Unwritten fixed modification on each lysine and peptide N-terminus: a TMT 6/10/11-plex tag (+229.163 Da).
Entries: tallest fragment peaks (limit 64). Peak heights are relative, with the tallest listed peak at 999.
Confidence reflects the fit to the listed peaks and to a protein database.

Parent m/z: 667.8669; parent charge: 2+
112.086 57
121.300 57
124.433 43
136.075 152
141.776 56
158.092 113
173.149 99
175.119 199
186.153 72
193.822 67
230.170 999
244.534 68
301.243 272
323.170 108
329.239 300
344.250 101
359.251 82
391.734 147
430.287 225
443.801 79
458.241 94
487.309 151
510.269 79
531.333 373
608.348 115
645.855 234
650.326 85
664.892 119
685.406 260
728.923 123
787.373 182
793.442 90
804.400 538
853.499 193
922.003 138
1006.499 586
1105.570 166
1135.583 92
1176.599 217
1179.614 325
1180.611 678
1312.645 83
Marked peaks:
m/z 175.119: y1 +R
m/z 650.326: y6
m/z 804.400: y8 +PG
m/z 1006.499: y10 +TT
m/z 329.239: b1 +V
m/z 430.287: b2 +T
m/z 531.333: b3 +T
m/z 685.406: b5 +PG
m/z 853.499: b7 +PA
m/z 158.092: y1-NH3
m/z 787.373: y8-NH3
m/z 301.243: a1
m/z 323.170: int(PGPA)
m/z 112.086: Imm-R-NH3
m/z 136.075: Imm-Y
m/z 230.170: cleaved tag
What it could be:
#1 VTTPGPAYSGR	secure
Modified residues: only the fixed ones
Monoisotopic mass: 1333.7193 Da
Explained intensity: 57%
Backbone bonds with an ion: 6 of 10
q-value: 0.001

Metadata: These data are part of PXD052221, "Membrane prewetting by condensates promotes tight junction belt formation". Biological source: Canis lupus familiaris. Sample conditions: strain: MDCK-II. Proteins were subjected to digestion with trypsin. The peptides were measured on Orbitrap Fusion Lumos.